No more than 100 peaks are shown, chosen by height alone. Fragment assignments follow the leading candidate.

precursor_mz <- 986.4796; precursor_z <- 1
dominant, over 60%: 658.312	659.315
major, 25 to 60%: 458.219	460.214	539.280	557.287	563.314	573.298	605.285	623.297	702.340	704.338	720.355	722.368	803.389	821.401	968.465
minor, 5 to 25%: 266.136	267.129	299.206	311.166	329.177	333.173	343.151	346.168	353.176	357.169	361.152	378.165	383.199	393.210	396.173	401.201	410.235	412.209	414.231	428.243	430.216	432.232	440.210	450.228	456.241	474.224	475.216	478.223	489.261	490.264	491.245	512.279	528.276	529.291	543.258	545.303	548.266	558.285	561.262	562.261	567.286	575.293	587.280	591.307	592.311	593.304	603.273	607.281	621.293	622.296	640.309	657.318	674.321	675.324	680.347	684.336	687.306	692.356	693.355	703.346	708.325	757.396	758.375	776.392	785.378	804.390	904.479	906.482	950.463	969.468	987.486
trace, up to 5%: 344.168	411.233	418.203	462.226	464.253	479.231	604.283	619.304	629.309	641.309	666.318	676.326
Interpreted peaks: y2 +TF 267.129 | y3 +E 396.173 | y6 +GGL 623.297 | y7 +V 722.368 | b5 478.223 | b6 +L 591.307 | b7 +E 720.355 | b8 +T 821.401 | y3-H2O 378.165 | y4-H2O 491.245 | y5-H2O 548.266 | y6-H2O 605.285 | y7-H2O 704.338 | b5-H2O 460.214 | b6-H2O 573.298 | b7-H2O 702.340 | b8-H2O 803.389 | a5 450.228 | a6 563.314 | a7 692.356 | p-H2O 968.465 | int(GGLE) 357.169 | int(GLET) 401.201 | b5 iso1 479.231 | b6 iso1 592.311 | a7 iso1 693.355 | b7-H2O iso1 703.346 | b8-H2O iso1 804.390 | p-H2O iso1 969.468
Candidate peptides:
* YTVGGLETF (99%)
PTMs: none
Formula: C46H67N9O15
Monoisotopic mass: 985.4757 Da
Explained intensity: 42%
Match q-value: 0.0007
Protein's organism: Homo sapiens
Order not shown by the fragments: Y1-T2

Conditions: Sample organism: Homo sapiens. Experimental condition: material: pleural effusion cells; clinical group: epithelioid malignant pleural mesothelioma; extract: HLA class I peptides (W6/32 immunoprecipitation). Undigested sample; no protease applied. Run on Bruker Daltonics timsTOF series.